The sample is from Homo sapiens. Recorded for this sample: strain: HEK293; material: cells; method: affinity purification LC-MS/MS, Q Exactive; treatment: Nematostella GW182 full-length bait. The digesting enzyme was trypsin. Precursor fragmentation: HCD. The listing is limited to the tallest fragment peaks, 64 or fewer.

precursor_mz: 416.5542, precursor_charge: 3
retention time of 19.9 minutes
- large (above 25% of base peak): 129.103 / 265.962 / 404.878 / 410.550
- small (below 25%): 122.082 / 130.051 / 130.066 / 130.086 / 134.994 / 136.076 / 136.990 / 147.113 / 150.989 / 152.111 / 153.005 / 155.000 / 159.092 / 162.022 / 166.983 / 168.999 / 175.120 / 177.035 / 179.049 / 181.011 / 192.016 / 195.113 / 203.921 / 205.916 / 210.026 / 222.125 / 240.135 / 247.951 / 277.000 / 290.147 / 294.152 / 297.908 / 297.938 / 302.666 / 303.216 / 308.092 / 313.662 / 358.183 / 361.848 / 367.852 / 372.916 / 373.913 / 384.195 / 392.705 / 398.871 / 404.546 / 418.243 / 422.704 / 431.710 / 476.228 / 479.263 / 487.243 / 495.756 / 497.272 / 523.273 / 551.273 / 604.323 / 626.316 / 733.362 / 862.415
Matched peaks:
147.113: y1
303.216: y2
152.111: y2^2+
418.243: y3
604.323: y4
302.666: y4^2+
733.362: y5
862.415: y6
431.710: y6^2+
495.756: y7^2+
551.273: b8^2+
129.103: y1-H2O
130.086: y1-NH3
294.152: y4-NH3^2+
358.183: y5-H2O^2+
422.704: y6-H2O^2+
487.243: y7-NH3^2+
240.135: b2-H2O
497.272: b4-H2O
626.316: b5-H2O
313.662: b5-H2O^2+
410.550: p-H2O^3+
159.092: immonium W
Proposed sequence: EKKEEWDRK (prob. 99%)
PTMs: none
Precursor mass error: +8.1 ppm
Share of listed intensity explained: 50%
Bonds covered: 7 of 8
Protein: FACT complex subunit SSRP1 (SSRP1, Q08945)
Measured neutral mass: 1246.641 Da
Residues whose order the peaks leave open: E1-K2